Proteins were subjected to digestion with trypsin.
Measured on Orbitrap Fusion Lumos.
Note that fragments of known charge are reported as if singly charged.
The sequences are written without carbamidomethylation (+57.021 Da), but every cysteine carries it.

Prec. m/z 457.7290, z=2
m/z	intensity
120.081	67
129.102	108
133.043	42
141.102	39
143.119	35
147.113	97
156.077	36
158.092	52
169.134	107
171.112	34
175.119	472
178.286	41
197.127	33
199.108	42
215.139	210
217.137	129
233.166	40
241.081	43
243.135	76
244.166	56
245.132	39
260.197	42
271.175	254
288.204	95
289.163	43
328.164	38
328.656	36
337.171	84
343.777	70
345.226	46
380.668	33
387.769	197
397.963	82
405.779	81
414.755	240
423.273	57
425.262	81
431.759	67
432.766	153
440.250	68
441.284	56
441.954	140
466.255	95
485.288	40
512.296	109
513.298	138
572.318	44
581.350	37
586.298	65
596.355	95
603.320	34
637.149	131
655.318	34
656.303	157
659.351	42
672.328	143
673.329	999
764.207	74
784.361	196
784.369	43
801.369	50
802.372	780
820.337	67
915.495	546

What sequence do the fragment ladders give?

At charge 2+, a precursor m/z of 457.7290 gives a neutral mass of 913.443 Da.

Reading the y ions from the C-terminus, with water plus a proton (19.018) as the start:
y1 175.119: +156.101 = R
y2 288.204: +113.085 = L/I
y3 425.262: +137.058 = H
y4 512.296: +87.034 = S
y5 672.328: +160.032 = C(+57.02)
y6 801.369: +129.041 = E
Remaining mass between the last y ion and MH+: 113.08 = L/I

matched_peptide = IECSHIR; calculated_mass = 913.444 Da. These steps cannot tell L from I.

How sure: 99%
Fragment ions: y1+ at 175.119; y2+ at 288.204; y3+ at 425.262; y4+ at 512.296; y5+ at 672.328; y6+ at 801.369; b2+ at 243.135; y1-NH3+ at 158.092; y2-NH3+ at 271.175; a2+ at 215.139; Imm-C(cam) at 133.043